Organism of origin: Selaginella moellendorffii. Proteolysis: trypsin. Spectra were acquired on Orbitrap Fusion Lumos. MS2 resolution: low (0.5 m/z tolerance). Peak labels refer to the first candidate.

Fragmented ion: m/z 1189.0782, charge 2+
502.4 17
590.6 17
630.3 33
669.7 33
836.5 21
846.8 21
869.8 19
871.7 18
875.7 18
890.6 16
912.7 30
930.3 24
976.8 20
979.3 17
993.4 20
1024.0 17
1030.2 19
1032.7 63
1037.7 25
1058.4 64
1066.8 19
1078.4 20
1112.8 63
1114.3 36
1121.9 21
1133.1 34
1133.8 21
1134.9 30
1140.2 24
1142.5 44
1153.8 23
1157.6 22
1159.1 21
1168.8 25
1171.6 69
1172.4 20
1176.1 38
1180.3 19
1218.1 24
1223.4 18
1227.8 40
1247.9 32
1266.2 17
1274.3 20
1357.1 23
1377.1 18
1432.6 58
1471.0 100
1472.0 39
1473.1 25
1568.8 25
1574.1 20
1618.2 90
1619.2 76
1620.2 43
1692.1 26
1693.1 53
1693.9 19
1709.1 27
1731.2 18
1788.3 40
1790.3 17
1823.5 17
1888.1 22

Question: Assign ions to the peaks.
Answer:
502.4: b4-NH3
590.6: b5
669.7: y6
890.6: b8-NH3
912.7: y8
930.3: y17++
1112.8: y10
1133.8: b10-NH3
1180.3: p-H2O++
1227.8: y11
1247.9: b11-H2O
1357.1: y12
1471.0: y13
1472.0: y13 isotope
1618.2: y14
1619.2: y14 isotope
1692.1: b15-NH3
1709.1: b15
1731.2: y15
1788.3: y16
1888.1: b17-NH3

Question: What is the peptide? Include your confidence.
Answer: QWFGAGIFNEDAENEPVNIVK, confident

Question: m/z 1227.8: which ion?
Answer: At m/z 1227.8 the ion is y11, which denotes the last 11 residues (DAENEPVNIVK), charge 1+.

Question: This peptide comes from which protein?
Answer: Uncharacterized protein (SELMODRAFT_135228, D8R958), residues 16 to 36.